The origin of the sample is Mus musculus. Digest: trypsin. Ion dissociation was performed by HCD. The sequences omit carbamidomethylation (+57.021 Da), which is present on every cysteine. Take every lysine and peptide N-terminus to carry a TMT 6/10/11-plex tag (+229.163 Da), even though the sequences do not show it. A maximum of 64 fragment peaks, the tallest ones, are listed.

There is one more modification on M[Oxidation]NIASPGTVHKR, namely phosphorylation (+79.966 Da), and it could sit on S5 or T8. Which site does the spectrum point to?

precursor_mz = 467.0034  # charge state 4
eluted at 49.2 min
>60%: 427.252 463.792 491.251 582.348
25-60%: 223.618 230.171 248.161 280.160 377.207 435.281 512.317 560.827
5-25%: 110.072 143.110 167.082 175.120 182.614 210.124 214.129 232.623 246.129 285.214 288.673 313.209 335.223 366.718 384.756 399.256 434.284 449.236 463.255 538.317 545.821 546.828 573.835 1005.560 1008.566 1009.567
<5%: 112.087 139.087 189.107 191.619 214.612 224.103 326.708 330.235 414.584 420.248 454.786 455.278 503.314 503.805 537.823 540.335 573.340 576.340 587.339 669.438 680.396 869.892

Site assignment: S5 (M[Oxidation]NIAS[Phospho]PGTVHKR). Looking at y(5)^2+ at 435.281, y(6)^2+ at 463.792 and y(7)^2+ at 512.317, the match is with S5, not with T8.

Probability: 0.99
Fragment assignments: 582.348 -> y(9)-H3PO4^2+, 491.251 -> b(2), 463.792 -> y(6)^2+, 427.252 -> b(2)-CH4SO, 512.317 -> y(7)^2+, 230.171 -> cleaved tag, 435.281 -> y(5)^2+, 377.207 -> b(1), 175.120 -> y(1), 110.072 -> imm. H, 546.828 -> y(8)-H3PO4^2+, 463.255 -> a(2), 335.223 -> y(3)^2+, 384.756 -> y(4)^2+, 540.335 -> b(3)-CH4SO, 503.805 -> y(7)-NH3^2+, 576.340 -> a(3), 326.708 -> y(3)-NH3^2+, 112.087 -> imm. R-NH3, 454.786 -> y(6)-H2O^2+, 503.314 -> y(7)-H2O^2+, 455.278 -> y(6)-NH3^2+, 669.438 -> y(3)